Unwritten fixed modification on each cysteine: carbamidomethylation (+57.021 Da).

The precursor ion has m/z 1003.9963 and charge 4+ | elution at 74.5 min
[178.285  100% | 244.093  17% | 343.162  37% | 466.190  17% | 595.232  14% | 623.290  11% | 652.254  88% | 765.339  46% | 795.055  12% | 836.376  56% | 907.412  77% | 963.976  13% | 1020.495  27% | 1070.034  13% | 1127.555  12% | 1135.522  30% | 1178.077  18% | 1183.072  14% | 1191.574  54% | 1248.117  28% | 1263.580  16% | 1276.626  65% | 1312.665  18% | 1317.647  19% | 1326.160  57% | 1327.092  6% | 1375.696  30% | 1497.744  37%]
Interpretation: ELEAAMRDDTILVSIMHVNNEIGVVQDIAAIGEMCR 0.90
PTMs: only the fixed ones
Precursor mass error: +0.9 ppm
Cleavages seen: 15 of 35
Protein's organism: Escherichia coli
Observed mass: 4011.956 Da
Residues whose order the peaks leave open: E1-I11, L12-N19, N20-E21, M34-R36
Peak identities:
  466.190 y3
  595.232 y4
  652.254 y5
  765.339 y6
  836.376 y7
  907.412 y8
  1020.495 y9
  1135.522 y10
  1263.580 y11
  623.290 b11++
  1070.034 b19++
  1191.574 b21++
  1248.117 b22++
  1276.626 b23++
  1326.160 b24++
  1375.696 b25++
  1317.647 b24-NH3++
  244.093 int NE
  343.162 int VQD

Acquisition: Organism(s): Escherichia coli. Peptides were produced with trypsin as the protease. Acquired on Orbitrap Fusion Lumos.